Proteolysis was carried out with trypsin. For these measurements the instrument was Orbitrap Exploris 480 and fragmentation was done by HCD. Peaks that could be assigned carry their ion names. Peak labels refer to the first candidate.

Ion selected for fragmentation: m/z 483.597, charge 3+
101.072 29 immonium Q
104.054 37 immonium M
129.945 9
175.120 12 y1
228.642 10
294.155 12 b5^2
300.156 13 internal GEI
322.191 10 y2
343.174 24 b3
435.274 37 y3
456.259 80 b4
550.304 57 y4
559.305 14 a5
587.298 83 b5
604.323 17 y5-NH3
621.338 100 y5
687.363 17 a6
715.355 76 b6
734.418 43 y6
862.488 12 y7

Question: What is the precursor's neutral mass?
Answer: 1447.769 Da, the result of (m/z minus 1.00728) times 3.

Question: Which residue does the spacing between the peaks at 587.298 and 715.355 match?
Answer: The observed gap, 128.057, agrees with the residue mass of glutamine (Q), 128.059.

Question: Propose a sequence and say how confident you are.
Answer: {"RGEIMQIADIFR": "near certain, 99%"}

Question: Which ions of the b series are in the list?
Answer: b3, b4, b5 and b6.

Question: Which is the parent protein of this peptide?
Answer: Acetolactate synthase small subunit (SAMN02745219_01103, A0A1M6E5A2, Desulfofundulus thermosubterraneus), residues 98 to 109; it is shared, with other genes numbering 1.